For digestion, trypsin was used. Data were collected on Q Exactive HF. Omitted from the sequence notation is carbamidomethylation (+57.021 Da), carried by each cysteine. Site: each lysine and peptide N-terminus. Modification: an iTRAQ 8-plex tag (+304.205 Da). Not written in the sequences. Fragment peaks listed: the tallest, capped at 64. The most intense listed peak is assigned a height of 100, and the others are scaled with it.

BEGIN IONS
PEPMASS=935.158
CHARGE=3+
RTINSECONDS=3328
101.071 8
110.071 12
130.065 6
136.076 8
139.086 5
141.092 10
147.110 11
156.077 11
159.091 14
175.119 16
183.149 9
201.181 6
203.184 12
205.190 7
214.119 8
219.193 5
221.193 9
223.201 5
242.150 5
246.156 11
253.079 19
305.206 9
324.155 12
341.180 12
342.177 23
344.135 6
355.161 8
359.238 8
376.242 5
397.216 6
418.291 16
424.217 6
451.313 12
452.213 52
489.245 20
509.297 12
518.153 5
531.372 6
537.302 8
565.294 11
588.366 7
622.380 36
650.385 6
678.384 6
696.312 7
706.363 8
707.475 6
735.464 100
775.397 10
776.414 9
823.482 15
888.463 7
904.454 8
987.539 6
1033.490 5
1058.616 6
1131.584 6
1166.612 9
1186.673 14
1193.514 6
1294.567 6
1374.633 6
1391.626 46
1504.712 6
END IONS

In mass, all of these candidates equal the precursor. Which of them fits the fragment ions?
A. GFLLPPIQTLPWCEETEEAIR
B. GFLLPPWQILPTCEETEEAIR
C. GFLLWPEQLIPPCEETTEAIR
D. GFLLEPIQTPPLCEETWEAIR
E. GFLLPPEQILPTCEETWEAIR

E

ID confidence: confident
Peak assignments:
y1 175.12
y3 359.24
y6 775.40
y7 904.45
y8 1033.49
y9 1193.51
y10 1294.57
y11 1391.63
y11++ 696.31
y12 1504.71
b2 509.30
b3 622.38
b4 735.46
b7 1058.62
b8 1186.67
a4 707.48
int. PPE 324.16
int. PEQ 355.16
int. PPEQ 452.21
int. PPEQI 565.29
int. PPEQIL 678.38
imm Q 101.07
imm W 159.09